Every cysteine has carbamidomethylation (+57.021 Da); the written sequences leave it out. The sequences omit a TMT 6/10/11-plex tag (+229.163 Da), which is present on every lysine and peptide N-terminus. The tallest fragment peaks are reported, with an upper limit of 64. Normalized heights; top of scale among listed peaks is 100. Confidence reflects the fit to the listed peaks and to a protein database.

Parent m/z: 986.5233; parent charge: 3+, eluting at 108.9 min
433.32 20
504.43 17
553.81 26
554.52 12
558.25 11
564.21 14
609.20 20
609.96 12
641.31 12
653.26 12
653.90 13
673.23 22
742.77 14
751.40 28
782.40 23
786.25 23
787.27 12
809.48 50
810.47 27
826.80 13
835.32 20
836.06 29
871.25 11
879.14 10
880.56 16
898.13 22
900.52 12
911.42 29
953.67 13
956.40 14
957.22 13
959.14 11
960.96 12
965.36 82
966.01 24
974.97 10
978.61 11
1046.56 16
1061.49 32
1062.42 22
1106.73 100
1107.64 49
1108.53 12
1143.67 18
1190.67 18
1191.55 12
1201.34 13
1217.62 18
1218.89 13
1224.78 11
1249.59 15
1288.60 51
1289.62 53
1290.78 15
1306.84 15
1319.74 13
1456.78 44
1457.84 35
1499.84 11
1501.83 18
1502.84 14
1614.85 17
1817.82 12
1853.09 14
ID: NVDDLLM(ox)GGGAPAPVAQPEAPAHAGK, probability 99%
Molecular formula: C123[13C]8H211N33[15N]2O40S
Calculated mass: 2956.5482 Da
Explained intensity: 49%
Protein match: 60S acidic ribosomal protein P1 (PAPYR_11748, A0ABQ8U5K9)
Position in protein: 55-80
Taxon: Paratrimastix pyriformis
Measured neutral mass: 2956.548 Da
Residues the ladder does not order: N1-D3, L6-M7, P12-A13, P14-Q17, P21-A22, G25-K26
Labelled peaks: 433.32 y2, 504.43 y3, 553.81 y9^2, 558.25 b3, 641.31 y4, 673.23 b4, 751.40 y13^2, 786.25 b5, 809.48 y6, 810.47 y6 isotope, 835.32 y15^2, 871.25 y16^2, 880.56 y7, 956.40 y19^2, 966.01 b18-H2O^2, 974.97 b18^2, 1046.56 b7, 1106.73 y9, 1107.64 y9 isotope, 1217.62 b10, 1288.60 b11, 1456.78 b13, 1457.84 b13 isotope, 1501.83 y13, 1502.84 y13 isotope

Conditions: Material from Paratrimastix pyriformis was analysed. The peptides come from proteins digested with trypsin. Measured on Orbitrap Fusion (CID). The fragment scans are low resolution (about ±0.5 m/z).